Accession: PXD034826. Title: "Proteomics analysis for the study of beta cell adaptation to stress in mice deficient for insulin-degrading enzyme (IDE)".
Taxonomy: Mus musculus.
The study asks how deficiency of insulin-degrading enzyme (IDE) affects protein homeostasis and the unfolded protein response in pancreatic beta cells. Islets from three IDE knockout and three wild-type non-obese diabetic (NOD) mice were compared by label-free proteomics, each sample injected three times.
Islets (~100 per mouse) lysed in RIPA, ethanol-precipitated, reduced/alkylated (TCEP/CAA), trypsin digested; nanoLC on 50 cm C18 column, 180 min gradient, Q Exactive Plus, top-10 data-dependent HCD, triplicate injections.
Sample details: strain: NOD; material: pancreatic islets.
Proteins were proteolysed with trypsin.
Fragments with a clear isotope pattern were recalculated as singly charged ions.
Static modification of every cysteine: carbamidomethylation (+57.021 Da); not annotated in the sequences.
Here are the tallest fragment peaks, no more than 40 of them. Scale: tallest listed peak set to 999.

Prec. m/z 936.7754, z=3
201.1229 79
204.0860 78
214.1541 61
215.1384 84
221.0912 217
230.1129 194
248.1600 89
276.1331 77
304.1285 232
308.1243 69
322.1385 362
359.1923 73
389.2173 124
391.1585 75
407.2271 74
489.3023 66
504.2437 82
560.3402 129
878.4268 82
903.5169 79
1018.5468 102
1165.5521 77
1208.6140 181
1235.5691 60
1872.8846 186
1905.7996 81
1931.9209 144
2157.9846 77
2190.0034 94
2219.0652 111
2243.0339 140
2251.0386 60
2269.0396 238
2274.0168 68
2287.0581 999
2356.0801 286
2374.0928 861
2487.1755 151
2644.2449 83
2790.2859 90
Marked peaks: int. IS 201.1229, int. TI 215.1384, b2 221.0912, int. QT 230.1129, y2 248.1600, b3-H2O 304.1285, b3 322.1385, y3-NH3 359.1923, y4 489.3023, b5-H2O 504.2437, y5 560.3402, y8 903.5169, y9 1018.5468, y22-NH3 2+ 1235.5691, b17 1905.7996, y17 1931.9209, y19 2190.0034, y20-H2O 2269.0396, y20 2287.0581, y21-H2O 2356.0801, y21 2374.0928, y22 2487.1755
Peptide call: YGTISPEEGVSYLENLDETIALQTK + a calcium ion in place of two protons (+37.947 Da) (site open) (low, 40%) / anything else (low, 60%)